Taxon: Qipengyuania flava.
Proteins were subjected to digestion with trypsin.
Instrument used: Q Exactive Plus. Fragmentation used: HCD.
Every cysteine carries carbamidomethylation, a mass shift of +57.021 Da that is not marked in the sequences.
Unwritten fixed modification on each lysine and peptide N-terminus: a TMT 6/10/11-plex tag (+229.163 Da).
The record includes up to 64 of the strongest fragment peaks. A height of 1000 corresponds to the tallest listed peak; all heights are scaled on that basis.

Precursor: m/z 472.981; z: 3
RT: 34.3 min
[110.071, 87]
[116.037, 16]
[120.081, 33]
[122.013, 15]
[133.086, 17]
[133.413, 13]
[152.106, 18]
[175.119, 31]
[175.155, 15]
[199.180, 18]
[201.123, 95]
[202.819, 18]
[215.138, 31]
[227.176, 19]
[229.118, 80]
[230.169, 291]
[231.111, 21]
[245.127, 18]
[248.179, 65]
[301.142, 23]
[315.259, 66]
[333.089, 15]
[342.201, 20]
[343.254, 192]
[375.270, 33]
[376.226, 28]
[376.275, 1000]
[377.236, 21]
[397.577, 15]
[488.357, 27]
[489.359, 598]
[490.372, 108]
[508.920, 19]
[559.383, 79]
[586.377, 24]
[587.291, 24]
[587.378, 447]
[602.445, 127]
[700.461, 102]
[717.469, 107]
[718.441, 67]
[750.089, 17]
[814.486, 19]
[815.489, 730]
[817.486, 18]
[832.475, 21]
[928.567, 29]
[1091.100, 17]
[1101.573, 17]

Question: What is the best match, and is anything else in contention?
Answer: LMLLDLLK
Match probability: 0.99

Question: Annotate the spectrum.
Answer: 199.180 int(LL-CO), 201.123 int(LD-CO), 227.176 int(LL), 229.118 int(LD), 230.169 intact tag, 315.259 a(1), 342.201 int(LLD), 343.254 b(1), 376.275 y(1), 489.359 y(2), 559.383 a(3), 587.378 b(3), 602.445 y(3), 700.461 b(4), 717.469 y(4), 815.489 b(5), 928.567 b(6)

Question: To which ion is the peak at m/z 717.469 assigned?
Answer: That's y(4) at m/z 717.469, in other words the last 4 residues (DLLK), charge 1+.

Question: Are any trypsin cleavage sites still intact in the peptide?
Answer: No missed cleavages.